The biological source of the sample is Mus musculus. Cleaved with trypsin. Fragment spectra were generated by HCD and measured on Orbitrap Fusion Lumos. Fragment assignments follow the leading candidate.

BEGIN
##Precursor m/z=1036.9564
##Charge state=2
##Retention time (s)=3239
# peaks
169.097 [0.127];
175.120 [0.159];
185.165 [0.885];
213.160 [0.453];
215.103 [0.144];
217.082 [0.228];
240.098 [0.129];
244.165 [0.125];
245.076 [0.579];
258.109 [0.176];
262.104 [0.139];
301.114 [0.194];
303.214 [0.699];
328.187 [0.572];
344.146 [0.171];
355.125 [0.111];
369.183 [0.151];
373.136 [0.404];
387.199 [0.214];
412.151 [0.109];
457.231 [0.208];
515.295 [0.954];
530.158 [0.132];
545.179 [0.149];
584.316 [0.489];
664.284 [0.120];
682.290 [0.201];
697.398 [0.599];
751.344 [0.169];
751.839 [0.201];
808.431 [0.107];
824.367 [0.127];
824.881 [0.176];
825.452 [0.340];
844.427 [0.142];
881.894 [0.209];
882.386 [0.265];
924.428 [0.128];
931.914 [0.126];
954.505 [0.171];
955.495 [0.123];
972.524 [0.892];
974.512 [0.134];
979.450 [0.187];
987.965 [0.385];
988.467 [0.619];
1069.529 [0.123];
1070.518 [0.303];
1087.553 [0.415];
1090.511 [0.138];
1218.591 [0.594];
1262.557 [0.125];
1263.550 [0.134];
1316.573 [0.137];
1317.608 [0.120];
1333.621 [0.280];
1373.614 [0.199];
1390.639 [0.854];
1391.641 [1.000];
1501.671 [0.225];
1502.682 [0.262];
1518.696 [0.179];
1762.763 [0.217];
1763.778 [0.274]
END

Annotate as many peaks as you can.
1391.641 = y12-H3PO4 M+1 | 515.295 = y4 | 972.524 = y8-H3PO4 | 185.165 = a2 | 1390.639 = y12-H3PO4 | 303.214 = y2 | 988.467 = precursor-H3PO4++ M+1 | 697.398 = y6-H3PO4 | 1218.591 = y10-H3PO4 | 245.076 = int. DE | 328.187 = b3 | 584.316 = y5-H3PO4 | 213.160 = b2 | 1087.553 = y9-H3PO4 | 373.136 = int. DEQ | 987.965 = precursor-H3PO4++ | 825.452 = y7-H3PO4 | 1333.621 = y11-H3PO4 | 1763.778 = y15-H3PO4 M+1 | 217.082 = int. DE-CO | 1762.763 = y15-H3PO4 | 881.894 = y15-H3PO4++ | 457.231 = b4 | 682.290 = y5 | 1373.614 = b12-H2O | 301.114 = int. QGD | 1518.696 = y13-H3PO4 | 258.109 = int. EQ | 344.146 = int. VDE | 215.103 = int. VD | 1316.573 = y10 | 240.098 = int. EQ-H2O | 664.284 = y5-H2O | 355.125 = int. DEQ-H2O

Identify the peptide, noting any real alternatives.
1. IVDEQGDMDFQIS[+79.9663]PDRK (0.99)

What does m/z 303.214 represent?
At m/z 303.214: y2, corresponding to the last 2 residues (RK), charge 1+.

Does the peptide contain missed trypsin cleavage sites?
1; cleavage was missed after R16.